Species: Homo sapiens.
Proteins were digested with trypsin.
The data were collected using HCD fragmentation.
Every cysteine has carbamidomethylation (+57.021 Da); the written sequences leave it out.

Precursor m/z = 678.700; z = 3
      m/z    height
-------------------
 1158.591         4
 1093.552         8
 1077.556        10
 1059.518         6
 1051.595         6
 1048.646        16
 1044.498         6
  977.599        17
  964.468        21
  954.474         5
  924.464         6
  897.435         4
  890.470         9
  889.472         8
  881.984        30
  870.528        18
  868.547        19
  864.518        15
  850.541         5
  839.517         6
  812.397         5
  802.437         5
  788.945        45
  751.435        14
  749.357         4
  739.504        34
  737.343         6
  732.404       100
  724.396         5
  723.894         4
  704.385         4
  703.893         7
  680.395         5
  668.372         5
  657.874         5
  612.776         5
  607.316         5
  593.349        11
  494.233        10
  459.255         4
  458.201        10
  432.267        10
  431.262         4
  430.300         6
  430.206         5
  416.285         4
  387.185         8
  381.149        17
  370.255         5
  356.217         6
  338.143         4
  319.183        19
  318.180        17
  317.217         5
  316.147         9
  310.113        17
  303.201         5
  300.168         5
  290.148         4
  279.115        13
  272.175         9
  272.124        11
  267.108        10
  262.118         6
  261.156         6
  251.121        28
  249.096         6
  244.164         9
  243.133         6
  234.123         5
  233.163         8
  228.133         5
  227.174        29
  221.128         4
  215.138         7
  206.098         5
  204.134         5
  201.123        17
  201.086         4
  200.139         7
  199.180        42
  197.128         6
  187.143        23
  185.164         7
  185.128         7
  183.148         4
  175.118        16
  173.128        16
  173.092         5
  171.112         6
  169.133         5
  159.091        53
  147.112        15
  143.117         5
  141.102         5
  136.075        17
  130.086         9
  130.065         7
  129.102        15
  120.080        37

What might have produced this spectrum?
[+43.0058]-DIWLGAQRPDTLLTHVR (0.99)

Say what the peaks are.
159.091 is Imm-W | 175.118 is y1+ | 272.124 is b2+ | 430.206 is a3+ | 458.201 is b3+ | 668.372 is y11++ | 703.893 is y12++ | 723.894 is y13-NH3++ | 724.396 is y13-NH3++ isotope | 732.404 is y13++ | 788.945 is y14++ | 881.984 is y15++

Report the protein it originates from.
Nucleolar pre-ribosomal-associated protein 1 (URB1, O60287), residues 2224 to 2240.

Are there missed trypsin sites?
No.

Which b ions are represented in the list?
b2 and b3.